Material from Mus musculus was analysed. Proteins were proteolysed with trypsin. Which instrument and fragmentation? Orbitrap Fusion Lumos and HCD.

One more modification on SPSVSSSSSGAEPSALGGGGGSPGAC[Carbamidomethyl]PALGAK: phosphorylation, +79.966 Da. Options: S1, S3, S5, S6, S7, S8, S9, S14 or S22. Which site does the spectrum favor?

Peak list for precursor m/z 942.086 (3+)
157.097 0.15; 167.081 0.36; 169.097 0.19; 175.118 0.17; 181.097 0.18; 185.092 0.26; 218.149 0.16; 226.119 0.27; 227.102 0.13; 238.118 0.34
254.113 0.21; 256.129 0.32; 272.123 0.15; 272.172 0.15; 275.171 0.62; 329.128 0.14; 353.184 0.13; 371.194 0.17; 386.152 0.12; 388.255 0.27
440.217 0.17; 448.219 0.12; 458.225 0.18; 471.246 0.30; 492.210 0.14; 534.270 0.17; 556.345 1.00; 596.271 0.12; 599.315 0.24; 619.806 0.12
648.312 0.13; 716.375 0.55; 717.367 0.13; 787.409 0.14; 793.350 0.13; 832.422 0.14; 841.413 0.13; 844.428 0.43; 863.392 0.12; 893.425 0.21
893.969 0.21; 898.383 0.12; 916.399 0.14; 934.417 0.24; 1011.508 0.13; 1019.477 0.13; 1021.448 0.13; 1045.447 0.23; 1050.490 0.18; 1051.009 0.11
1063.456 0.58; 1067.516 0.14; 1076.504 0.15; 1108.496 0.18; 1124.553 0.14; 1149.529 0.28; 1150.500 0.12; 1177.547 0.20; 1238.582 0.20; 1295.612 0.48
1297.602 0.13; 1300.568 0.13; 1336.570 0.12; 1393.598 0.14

It sits on S22: SPSVSSSSSGAEPSALGGGGGS[Phospho]PGAC[Carbamidomethyl]PALGAK. The site that agrees with y11 at 1108.496, y15 at 1336.570 and y16 at 1393.598 is S22 and not S14. For b11 at 934.417, b12 at 1063.456 and y11 at 1108.496, S22 gives a match and placement on S9 gives none. It is S22, and not S8, that fits b11 at 934.417, b12 at 1063.456 and y11 at 1108.496.

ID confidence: confident, 99%
Ion assignments: 218.149 -> y2 | 275.171 -> y3 | 388.255 -> y4 | 556.345 -> y6 | 716.375 -> y7 | 787.409 -> y8 | 844.428 -> y9 | 471.246 -> y10 2+ | 1108.496 -> y11 | 1336.570 -> y15 | 1393.598 -> y16 | 185.092 -> b2 | 272.123 -> b3 | 371.194 -> b4 | 458.225 -> b5 | 934.417 -> b11 | 1063.456 -> b12 | 1067.516 -> y12-H3PO4 | 534.270 -> y12-H3PO4 2+ | 1124.553 -> y13-H3PO4 | 1238.582 -> y15-H3PO4 | 619.806 -> y15-H3PO4 2+ | 1295.612 -> y16-H3PO4 | 648.312 -> y16-H3PO4 2+ | 832.422 -> y20-H3PO4 2+ | 167.081 -> b2-H2O | 254.113 -> b3-H2O | 353.184 -> b4-H2O | 440.217 -> b5-H2O | 916.399 -> b11-H2O | 1045.447 -> b12-H2O | 1300.568 -> b15-H2O | 157.097 -> a2 | 169.097 -> internal PA | 226.119 -> internal PGA | 227.102 -> internal EP | 238.118 -> internal PSA-H2O | 256.129 -> internal PSA | 329.128 -> internal AC[Carbamidomethyl]P | 386.152 -> internal PGAC[Carbamidomethyl]